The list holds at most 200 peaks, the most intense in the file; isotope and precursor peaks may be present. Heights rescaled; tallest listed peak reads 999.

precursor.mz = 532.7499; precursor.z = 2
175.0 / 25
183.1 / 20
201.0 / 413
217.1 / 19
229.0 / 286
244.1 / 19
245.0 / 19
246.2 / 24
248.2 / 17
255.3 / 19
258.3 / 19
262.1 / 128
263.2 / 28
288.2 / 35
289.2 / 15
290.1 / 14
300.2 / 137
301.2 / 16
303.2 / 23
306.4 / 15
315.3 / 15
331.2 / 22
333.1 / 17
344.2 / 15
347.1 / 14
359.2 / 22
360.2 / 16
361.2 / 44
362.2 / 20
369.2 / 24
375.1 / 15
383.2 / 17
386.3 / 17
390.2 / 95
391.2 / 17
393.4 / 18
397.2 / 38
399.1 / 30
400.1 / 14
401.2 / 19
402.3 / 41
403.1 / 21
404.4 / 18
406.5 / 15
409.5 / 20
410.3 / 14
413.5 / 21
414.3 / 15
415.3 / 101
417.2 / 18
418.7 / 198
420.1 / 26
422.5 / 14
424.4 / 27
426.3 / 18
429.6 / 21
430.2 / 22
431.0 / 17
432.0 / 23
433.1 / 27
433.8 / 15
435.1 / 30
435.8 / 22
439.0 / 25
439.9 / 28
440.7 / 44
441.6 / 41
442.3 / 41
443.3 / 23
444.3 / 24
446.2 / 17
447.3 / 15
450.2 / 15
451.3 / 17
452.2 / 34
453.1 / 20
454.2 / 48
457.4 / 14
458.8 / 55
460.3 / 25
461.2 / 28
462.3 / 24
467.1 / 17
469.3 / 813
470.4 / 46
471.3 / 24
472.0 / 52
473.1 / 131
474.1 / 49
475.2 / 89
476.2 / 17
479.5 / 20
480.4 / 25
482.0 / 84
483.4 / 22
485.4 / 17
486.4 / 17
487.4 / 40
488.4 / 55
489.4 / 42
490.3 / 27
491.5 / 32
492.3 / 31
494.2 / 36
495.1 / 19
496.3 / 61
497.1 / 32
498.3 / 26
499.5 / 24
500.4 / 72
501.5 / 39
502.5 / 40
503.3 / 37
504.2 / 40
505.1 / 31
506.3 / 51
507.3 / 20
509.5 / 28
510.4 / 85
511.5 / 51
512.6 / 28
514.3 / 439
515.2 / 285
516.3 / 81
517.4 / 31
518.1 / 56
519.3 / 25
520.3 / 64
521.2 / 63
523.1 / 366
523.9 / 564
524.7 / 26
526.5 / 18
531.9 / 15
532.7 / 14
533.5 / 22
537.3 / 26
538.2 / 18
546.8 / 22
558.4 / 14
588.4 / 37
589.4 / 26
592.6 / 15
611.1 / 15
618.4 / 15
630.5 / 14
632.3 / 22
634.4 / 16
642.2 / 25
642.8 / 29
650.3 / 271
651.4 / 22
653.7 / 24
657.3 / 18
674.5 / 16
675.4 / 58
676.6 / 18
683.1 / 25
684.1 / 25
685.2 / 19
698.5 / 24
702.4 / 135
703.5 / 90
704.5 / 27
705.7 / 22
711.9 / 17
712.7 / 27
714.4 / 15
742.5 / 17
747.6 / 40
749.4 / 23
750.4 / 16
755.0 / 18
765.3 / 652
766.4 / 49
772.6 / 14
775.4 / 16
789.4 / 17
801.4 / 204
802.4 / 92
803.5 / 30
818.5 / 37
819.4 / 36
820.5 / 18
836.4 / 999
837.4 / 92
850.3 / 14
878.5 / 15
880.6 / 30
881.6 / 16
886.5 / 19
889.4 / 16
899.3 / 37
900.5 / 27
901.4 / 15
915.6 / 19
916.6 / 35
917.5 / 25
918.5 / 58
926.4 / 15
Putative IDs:
1. DLADLM(ox)NEK, 0.99
PTMs: oxidation on M6; Molecular formula: C43H73N11O18S; Mass error: -0.3 ppm; Intensity explained: 37%; Bonds covered: 6 of 8; Precursor neutral mass: 1063.485 Da
Fragment matches: 201.0: a2; 229.0: b2; 300.2: b3; 390.2: y3; 391.2: y3 M+1; 397.2: b4-H2O; 415.3: b4; 418.7: y7 2+; 475.2: y8 2+; 523.9: p-H2O 2+; 632.3: y5-H2O; 650.3: y5; 651.4: y5 M+1; 675.4: b6; 765.3: y6; 766.4: y6 M+1; 836.4: y7; 837.4: y7 M+1; 918.5: b8

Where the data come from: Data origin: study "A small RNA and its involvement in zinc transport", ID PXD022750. Derived from Haloferax volcanii. enzyme=trypsin. Acquisition: CID on LTQ Orbitrap Velos. Fragments were measured at unit resolution, so match them within 0.5 m/z.